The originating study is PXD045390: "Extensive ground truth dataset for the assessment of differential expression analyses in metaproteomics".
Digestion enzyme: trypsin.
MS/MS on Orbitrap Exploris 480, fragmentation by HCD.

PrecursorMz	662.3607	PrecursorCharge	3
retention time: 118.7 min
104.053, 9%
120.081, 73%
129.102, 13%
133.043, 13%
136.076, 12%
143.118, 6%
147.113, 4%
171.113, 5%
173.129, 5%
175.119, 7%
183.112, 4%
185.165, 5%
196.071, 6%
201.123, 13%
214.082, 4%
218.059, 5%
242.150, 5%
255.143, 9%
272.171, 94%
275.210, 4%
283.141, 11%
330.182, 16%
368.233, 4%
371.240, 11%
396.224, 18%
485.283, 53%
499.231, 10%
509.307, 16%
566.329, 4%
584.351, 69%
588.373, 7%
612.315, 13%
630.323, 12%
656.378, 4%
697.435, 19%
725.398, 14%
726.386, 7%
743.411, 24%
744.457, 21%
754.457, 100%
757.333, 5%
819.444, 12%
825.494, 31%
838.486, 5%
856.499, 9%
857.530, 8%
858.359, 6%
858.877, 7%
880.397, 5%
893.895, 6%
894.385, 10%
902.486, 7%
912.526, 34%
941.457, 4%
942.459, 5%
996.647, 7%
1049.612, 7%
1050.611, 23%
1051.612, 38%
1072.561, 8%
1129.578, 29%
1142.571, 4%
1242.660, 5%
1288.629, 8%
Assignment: LSFPGGALIGC(cam)SAGLVNVPR (prob. 0.99)
Precursor mass error: +1.9 ppm; Explained intensity: 75%; Bond coverage: 15 of 19; Precursor neutral mass: 1984.060 Da
Fragment matches:
- imm(F), 120.081
- imm(C(cam)), 133.043
- int. IG-CO, 143.118
- int. IG, 171.113
- a2, 173.129
- y1, 175.119
- b2-H2O, 183.112
- b2, 201.123
- int. GC(cam), 218.059
- int. GAL, 242.150
- y2-NH3, 255.143
- y2, 272.171
- int. PGGA, 283.141
- b3-H2O, 330.182
- y3, 371.240
- int. PGGAL, 396.224
- y4, 485.283
- int. PGGALI, 509.307
- y5, 584.351
- b7-H2O, 612.315
- b7, 630.323
- y6, 697.435
- b8-H2O, 725.398
- b8, 743.411
- y7, 754.457
- y17^2, 819.444
- y8, 825.494
- b9-H2O, 838.486
- b9, 856.499
- y9, 912.526
- y10, 1072.561
- y11, 1129.578
- b12-H2O, 1142.571
- y12, 1242.660
- b14, 1288.629